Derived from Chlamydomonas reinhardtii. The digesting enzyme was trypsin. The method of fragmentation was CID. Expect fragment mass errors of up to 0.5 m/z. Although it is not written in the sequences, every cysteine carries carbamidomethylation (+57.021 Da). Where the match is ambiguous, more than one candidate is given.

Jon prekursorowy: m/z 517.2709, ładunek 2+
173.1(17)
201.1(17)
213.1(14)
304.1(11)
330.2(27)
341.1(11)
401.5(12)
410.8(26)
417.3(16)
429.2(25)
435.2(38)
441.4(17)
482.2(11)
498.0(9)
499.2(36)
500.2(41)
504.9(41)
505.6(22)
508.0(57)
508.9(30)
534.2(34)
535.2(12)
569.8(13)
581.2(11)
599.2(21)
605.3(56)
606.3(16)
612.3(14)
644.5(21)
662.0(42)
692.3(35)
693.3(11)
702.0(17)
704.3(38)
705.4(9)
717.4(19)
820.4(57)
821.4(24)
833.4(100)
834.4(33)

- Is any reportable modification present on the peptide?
  The answer is no.

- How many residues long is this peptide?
  Number of residues: 9.

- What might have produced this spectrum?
  SIEVAVMER (confident)

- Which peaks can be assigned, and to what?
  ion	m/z
a2	173.1
b2	201.1
y2	304.1
b3	330.2
y7(2+)	417.3
b4	429.2
y3	435.2
b5-H2O	482.2
b5	500.2
precursor-H2O(2+)	508.0
y4	534.2
y4 M+1	535.2
b6	599.2
y5	605.3
y5 M+1	606.3
y6	704.3
y6 M+1	705.4
y7	833.4
y7 M+1	834.4

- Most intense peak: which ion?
  You are looking at y7 at m/z 833.4, which corresponds to the last 7 residues (EVAVMER), charge 1+.